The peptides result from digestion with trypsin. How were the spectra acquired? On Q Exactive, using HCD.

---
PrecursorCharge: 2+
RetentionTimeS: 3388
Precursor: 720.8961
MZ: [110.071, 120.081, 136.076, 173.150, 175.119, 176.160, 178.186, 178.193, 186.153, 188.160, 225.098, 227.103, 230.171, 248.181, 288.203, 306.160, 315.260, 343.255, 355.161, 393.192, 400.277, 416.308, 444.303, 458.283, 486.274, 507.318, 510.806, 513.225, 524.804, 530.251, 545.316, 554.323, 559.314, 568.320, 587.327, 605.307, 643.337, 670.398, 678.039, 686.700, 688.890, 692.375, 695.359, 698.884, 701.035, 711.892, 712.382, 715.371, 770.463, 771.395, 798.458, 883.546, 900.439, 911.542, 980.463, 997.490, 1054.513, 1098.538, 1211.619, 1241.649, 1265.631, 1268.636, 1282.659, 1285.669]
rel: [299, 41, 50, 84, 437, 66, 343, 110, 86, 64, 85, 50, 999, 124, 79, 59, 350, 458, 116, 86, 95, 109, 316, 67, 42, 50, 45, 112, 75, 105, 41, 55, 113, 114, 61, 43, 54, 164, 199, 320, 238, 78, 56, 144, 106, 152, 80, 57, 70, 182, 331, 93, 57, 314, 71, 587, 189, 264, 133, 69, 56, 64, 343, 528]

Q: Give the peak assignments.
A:
mz,ion
175.12,y1
306.16,y2
393.19,y3
530.25,y4
643.34,y5
771.40,y6
900.44,y7
997.49,y8
1098.54,y9
343.26,b1
444.30,b2
670.40,b4
798.46,b5
911.54,b6
524.80,b7^2+
568.32,b8^2+
513.23,y4-NH3
980.46,y8-NH3
559.31,b8-H2O^2+
315.26,a1
416.31,a2
770.46,a5
883.55,a6
711.89,parent-H2O^2+
712.38,parent-NH3^2+
225.10,int HS
227.10,int PE
355.16,int PEQ
605.31,int PEQLH
110.07,imm H
230.17,whole tag

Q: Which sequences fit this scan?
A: (+229.16)-LTPEQLHSMR [0.99]

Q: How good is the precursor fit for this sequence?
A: Taking 720.8952 as the calculated m/z, the error equals +1.3 ppm.

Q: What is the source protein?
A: Cytochrome c oxidase assembly factor 3 homolog, mitochondrial (COA3, Q9Y2R0), residues 30 to 39.

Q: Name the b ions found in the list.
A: b1, b2, b4, b5, b6, b7 and b8.